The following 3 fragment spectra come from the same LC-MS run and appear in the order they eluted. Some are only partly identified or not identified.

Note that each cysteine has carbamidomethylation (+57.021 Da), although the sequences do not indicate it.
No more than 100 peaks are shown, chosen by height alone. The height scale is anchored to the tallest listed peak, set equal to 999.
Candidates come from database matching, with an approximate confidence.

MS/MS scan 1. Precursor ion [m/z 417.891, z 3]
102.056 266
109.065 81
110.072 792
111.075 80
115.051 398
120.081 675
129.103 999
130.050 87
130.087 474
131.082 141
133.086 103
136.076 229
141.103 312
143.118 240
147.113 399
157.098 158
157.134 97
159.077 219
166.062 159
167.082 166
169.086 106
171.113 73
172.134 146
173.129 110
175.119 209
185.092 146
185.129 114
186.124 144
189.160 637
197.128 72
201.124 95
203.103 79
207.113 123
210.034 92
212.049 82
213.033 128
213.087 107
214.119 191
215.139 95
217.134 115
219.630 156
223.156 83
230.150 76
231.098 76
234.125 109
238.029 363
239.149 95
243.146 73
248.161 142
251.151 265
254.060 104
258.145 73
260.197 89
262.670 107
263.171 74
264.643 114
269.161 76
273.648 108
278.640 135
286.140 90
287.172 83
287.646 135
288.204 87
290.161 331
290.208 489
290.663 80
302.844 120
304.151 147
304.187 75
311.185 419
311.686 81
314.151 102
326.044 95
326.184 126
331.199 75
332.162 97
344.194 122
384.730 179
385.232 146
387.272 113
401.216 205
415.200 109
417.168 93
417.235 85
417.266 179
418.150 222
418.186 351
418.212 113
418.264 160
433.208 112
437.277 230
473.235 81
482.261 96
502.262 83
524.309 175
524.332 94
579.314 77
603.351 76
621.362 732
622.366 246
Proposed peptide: no peptide assigned

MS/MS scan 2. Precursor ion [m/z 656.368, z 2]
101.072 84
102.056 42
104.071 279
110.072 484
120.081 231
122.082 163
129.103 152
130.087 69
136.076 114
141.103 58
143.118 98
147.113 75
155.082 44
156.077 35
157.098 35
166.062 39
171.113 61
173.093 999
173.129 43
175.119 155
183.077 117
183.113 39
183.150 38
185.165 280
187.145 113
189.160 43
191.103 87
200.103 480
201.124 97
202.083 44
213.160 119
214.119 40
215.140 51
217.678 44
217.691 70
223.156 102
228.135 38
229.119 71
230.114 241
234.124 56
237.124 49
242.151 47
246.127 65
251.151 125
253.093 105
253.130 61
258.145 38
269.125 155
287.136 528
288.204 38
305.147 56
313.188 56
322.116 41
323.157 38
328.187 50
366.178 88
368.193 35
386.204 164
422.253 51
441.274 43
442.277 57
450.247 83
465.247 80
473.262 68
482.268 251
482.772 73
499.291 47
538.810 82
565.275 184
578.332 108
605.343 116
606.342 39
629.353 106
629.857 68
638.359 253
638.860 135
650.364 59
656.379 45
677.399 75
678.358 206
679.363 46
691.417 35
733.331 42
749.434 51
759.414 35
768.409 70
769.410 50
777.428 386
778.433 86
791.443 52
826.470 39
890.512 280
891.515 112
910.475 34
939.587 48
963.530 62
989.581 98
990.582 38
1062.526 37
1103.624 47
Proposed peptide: none found

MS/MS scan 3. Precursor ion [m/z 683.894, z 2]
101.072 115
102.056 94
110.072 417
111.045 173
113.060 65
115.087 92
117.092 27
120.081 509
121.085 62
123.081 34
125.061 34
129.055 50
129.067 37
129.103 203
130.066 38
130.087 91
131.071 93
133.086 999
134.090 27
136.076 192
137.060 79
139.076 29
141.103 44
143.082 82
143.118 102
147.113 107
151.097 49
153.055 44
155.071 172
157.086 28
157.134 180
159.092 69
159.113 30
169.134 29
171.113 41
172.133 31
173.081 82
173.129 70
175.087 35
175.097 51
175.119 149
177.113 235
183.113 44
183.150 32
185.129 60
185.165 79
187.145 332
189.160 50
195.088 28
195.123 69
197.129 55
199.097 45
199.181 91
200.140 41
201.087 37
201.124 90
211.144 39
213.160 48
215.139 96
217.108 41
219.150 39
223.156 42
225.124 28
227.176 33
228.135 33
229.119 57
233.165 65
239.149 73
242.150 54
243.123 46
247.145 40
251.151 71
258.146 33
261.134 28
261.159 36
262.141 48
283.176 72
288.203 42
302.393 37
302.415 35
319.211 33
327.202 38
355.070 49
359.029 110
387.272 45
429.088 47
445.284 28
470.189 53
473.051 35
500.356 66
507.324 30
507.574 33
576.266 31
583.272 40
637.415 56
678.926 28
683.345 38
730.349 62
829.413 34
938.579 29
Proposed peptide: none found

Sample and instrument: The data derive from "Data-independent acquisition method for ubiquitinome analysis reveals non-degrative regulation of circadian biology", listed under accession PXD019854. Sample from Homo sapiens. The study develops a data-independent acquisition workflow for antibody-enriched diGly (ubiquitin remnant) peptides and applies it to TNF signaling and the circadian ubiquitinome in human cell lines. Sample conditions: strain: U2OS; material: cells; treatment: MG132 (proteasome inhibitor); dose: 10 µM; time: 4 h; medium: DMEM with 10% fetal bovine serum; extract: diGly (K-ε-GG) antibody enrichment; fraction: pool P2. The protease used was trypsin. Which instrument and fragmentation? Q Exactive and HCD.